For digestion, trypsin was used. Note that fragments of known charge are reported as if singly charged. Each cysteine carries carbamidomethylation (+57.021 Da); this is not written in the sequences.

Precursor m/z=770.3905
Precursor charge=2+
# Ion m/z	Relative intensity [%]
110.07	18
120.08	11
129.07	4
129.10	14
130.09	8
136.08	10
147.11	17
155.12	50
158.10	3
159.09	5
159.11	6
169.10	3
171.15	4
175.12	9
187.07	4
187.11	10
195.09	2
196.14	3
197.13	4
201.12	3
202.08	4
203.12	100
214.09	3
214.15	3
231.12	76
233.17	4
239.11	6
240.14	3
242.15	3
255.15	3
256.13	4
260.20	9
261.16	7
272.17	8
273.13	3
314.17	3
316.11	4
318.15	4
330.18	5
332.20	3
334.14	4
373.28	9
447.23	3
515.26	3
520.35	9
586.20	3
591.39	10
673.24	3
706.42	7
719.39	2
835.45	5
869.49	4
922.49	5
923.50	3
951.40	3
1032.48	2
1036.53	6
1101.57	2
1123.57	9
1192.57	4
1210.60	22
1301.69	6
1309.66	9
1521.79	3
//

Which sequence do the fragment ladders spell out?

The precursor at m/z 770.3905 with charge 2+ has a neutral mass of 1538.766 Da.

y ladder from the C-terminus, baseline water + proton = 19.018:
y1 147.11: +128.09 = K
y2 260.20: +113.09 = L/I
y3 373.28: +113.08 = L/I
y4 520.35: +147.07 = F
y5 591.39: +71.04 = A
y6 706.42: +115.03 = D
y7 835.45: +129.03 = E
y8 922.49: +87.04 = S
y9 1036.53: +114.04 = N
y10 1123.57: +87.04 = S
y11 1210.60: +87.03 = S
y12 1309.66: +99.06 = V
Last y -> MH+ (whole peptide): 230.11 = a gap that may be M + V (this step gives no order)

b ions: N-terminus first, starting mass one proton (1.007):
b2 231.12: +230.11 = a gap that may be M + V (this step gives no order)
b3 330.18: +99.06 = V

From these steps alone: <gap 230.11>VSSNSEDAFLLK. L = Leu or Ile.

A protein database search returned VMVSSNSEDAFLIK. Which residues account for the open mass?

230.11 = VM (calculated 230.109)
Total: 1538.765 Da calculated, 1538.766 Da from the precursor.

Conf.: 0.99
Assigned peaks: 120.08 -> imm. F, 129.10 -> y1-H2O, 130.09 -> y1-NH3, 147.11 -> y1, 159.11 -> VS-CO internal, 169.10 -> VS-H2O internal, 187.07 -> DA internal, 187.11 -> VS internal, 202.08 -> SN internal, 203.12 -> a2, 231.12 -> b2, 233.17 -> FL-CO internal, 260.20 -> y2, 261.16 -> FL internal, 316.11 -> EDA internal, 318.15 -> MVS internal, 330.18 -> b3, 332.20 -> AFL internal, 334.14 -> DAF internal, 373.28 -> y3, 447.23 -> DAFL internal, 520.35 -> y4, 591.39 -> y5, 706.42 -> y6, 835.45 -> y7, 922.49 -> y8, 1036.53 -> y9, 1123.57 -> y10, 1192.57 -> y11-H2O, 1210.60 -> y11, 1309.66 -> y12